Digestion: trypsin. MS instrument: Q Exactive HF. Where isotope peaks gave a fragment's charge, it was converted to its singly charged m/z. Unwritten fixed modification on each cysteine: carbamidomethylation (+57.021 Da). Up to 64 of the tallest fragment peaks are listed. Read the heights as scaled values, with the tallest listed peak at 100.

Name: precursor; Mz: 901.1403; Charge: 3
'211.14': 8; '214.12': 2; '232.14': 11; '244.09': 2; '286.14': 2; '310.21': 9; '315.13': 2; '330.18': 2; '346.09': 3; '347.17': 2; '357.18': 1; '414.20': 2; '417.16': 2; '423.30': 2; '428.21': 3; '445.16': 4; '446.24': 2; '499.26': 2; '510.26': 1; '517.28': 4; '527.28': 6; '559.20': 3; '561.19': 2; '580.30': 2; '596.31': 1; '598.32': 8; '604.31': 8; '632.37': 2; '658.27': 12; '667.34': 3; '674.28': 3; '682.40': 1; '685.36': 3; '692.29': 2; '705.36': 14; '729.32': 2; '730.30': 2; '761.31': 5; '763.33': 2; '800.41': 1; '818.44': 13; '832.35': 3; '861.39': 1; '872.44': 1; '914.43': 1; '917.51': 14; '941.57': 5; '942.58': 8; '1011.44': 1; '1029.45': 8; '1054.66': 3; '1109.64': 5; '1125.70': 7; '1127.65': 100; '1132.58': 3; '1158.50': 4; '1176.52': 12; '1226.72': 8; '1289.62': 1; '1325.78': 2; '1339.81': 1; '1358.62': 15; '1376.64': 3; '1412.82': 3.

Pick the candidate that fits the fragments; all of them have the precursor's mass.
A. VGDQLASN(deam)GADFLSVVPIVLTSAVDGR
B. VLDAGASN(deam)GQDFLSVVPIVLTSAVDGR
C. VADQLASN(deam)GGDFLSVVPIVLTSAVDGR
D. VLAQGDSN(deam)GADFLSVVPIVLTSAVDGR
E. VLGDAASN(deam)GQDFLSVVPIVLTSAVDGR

C, peptide VADQLASN(deam)GGDFLSVVPIVLTSAVDGR. A count of matched b and y ions gives 17 for A, 18 for B, 22 for C, 17 for D and 18 for E.

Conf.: 0.95
Identified fragments:
y11	1127.65
b14-18	1358.62
y9	917.51
y7	705.36
y8	818.44
b12	1176.52
y2	232.14
internal VPI	310.21
y12	1226.72
b11	1029.45
b6	598.32
internal PI	211.14
y6	604.31
b5	527.28
y11-18	1109.64
y5	517.28
b12-18	1158.50
b14	1376.64
b7-18	667.34
internal ADQL	428.21
b7	685.36
y14	1412.82
b4	414.20
y5-18	499.26
y4	446.24
internal PIVL	423.30
y3	347.17
b3	286.14
internal ADQ	315.13
y13	1325.78
internal DQ	244.09
b10	914.43
b11-18	1011.44
internal DQL	357.18
b5-17	510.26
b13	1289.62